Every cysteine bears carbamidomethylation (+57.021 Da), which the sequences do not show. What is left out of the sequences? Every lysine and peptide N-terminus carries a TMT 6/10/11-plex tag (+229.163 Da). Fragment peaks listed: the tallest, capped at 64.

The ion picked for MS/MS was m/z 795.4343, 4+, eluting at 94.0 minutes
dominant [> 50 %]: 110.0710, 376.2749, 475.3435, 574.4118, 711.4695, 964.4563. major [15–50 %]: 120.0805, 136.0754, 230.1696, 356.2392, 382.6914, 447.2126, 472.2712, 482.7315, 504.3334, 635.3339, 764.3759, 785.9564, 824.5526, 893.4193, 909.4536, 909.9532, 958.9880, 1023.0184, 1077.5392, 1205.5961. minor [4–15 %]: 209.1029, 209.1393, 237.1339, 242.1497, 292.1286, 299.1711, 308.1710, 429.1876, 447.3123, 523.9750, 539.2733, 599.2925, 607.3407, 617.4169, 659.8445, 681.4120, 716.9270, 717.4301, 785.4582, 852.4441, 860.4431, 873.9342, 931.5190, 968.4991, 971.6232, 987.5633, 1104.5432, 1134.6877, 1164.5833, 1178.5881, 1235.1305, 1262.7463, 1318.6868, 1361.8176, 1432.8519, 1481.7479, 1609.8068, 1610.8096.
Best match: AGNYEEALQLYQHAVQYFLHVVK
Match confidence: near certain
Modifications: only the fixed ones | Molecular formula: C143[13C]8H226N34[15N]2O39 | Backbone bonds with an ion: 20 of 22 | Protein's organism: Mus musculus | Order not fixed by the main ion series: A1-N3
Marked peaks: H immonium 110.0710, F immonium 120.0805, Y immonium 136.0754, HA internal 209.1029, HV-CO internal 209.1393, cleaved tag 230.1696, HV internal 237.1339, LQ internal 242.1497, YQ internal 292.1286, AVQ internal 299.1711, HAV internal 308.1710, y4++ 356.2392, y1+ 376.2749, YQH internal 429.1876, b3+ 472.2712, y2+ 475.3435, y11+++ 523.9750, y3+ 574.4118, a4+ 607.3407, b4+ 635.3339, y9++ 681.4120, y4+ 711.4695, y10++ 716.9270, y10++ iso1 717.4301, b5+ 764.3759, y11++ 785.4582, y11++ iso1 785.9564, y5+ 824.5526, b13++ 873.9342, b6+ 893.4193, b14++ 909.4536, b14++ iso1 909.9532, b15++ 958.9880, b7+ 964.4563, y6+ 971.6232, y14++ 987.5633, b16++ 1023.0184, b8+ 1077.5392, b17++ 1104.5432, y7+ 1134.6877, b9+ 1205.5961, y8+ 1262.7463, b10+ 1318.6868, y9+ 1361.8176, y10+ 1432.8519, b11+ 1481.7479, b12+ 1609.8068, b12+ iso1 1610.8096

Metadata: Species sampled: Mus musculus. Sample conditions: strain: C57BL/6N; sex: male and female mixed in TMT set. Digestion of the proteins employed trypsin. Instrument used: Orbitrap Exploris 240. Fragmentation used: HCD.